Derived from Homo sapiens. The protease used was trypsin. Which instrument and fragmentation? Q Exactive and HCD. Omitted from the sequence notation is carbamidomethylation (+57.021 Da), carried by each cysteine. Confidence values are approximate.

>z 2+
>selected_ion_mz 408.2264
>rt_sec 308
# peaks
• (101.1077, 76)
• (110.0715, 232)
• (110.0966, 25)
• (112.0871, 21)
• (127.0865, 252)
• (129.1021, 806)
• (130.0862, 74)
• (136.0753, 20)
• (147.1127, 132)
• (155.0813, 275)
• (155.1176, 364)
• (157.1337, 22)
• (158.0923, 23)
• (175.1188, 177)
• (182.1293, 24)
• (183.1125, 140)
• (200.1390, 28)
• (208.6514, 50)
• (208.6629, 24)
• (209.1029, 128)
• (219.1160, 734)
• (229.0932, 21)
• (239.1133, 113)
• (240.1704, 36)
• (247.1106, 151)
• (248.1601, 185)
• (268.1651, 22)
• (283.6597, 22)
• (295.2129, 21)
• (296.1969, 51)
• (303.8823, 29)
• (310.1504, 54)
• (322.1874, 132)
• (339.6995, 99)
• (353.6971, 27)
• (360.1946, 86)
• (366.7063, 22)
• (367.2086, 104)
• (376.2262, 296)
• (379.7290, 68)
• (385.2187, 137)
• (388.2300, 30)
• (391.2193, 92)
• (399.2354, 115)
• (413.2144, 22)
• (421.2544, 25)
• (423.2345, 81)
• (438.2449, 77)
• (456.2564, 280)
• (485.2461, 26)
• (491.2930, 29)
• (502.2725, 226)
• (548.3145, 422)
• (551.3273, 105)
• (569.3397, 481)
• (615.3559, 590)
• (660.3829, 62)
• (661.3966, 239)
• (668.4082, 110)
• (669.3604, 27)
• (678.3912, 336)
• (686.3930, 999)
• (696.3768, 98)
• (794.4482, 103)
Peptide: M[Oxidation]VIAHTK
Conf.: 99%
Competing matches: none
Modifications: oxidation on M1
Formula: C35H62N10O10S
Theoretical neutral mass: 814.4371 Da
Mass error: +1.4 ppm
Species: Homo sapiens
Residues the ladder does not order: none
Assigned peaks:
- imm(K), 101.1077
- imm(H), 110.0715
- y1-H2O, 129.1021
- y1-NH3, 130.0862
- y1, 147.1127
- b2-CH4SO, 183.1125
- a2, 219.1160
- b2, 247.1106
- y2, 248.1601
- b3-CH4SO, 296.1969
- internal AHT, 310.1504
- internal IAH, 322.1874
- b3, 360.1946
- y3-H2O, 367.2086
- prec-CH4SO^2+, 376.2262
- y3, 385.2187
- internal VIAH, 421.2544
- internal IAHT, 423.2345
- y4-H2O, 438.2449
- y4, 456.2564
- y5-H2O, 551.3273
- y5, 569.3397
- y6, 668.4082
Probably co-isolated: GPIGSKTR (2+, m/z 408.24): b2 155.0813, y1 175.1188, b3 268.1651, y4 491.2930, y5 548.3145, y6 661.3966